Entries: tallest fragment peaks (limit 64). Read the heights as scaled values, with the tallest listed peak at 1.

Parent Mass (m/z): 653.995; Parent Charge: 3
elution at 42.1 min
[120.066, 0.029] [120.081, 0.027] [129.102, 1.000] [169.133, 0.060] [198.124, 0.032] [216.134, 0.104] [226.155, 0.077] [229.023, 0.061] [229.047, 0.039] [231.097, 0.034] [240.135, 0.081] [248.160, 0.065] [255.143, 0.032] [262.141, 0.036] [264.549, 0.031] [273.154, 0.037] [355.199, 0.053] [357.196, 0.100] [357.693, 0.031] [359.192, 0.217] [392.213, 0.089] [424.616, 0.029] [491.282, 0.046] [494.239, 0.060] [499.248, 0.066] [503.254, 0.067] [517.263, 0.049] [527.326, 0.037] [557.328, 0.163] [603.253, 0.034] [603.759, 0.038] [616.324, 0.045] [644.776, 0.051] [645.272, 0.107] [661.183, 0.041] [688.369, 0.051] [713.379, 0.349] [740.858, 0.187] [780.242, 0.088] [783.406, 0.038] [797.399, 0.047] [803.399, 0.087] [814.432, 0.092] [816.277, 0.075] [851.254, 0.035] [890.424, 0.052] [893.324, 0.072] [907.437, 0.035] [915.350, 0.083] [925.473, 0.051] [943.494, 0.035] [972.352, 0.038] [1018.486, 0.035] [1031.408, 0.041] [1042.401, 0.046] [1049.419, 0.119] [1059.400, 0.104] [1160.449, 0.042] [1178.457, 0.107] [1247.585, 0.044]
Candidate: KTEVVMN(deam)SQQTPVGTPKD
Posterior probability: 0.99
PTMs: deamidation on N7
Chemical formula: C82H138N22O31S
Bonds covered: 11 of 17
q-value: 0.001
Protein's organism: Homo sapiens
Residues the ladder does not order: K1-E3, G14-P16, K17-D18
Ion assignments: y2 = 262.141 | internal TPVG = 355.199 | y7^2 = 357.196 | b3 = 359.192 | y5-H2O = 499.248 | y5 = 517.263 | b5 = 557.328 | y6 = 616.324 | b6 = 688.369 | y7 = 713.379 | y8-NH3 = 797.399 | b7 = 803.399 | y8 = 814.432 | b8 = 890.424 | y17-H2O^2 = 907.437 | y9-NH3 = 925.473 | b9 = 1018.486 | b11 = 1247.585

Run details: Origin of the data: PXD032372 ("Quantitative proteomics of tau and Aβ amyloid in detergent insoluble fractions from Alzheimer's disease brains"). Sample: Homo sapiens. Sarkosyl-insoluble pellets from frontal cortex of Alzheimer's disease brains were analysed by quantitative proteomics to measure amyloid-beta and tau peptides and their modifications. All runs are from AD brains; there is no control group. The sample: material: frontal cortex; clinical group: Alzheimer's disease. Digested with Lys-N. MS instrument: Orbitrap Eclipse | fragmentation: HCD.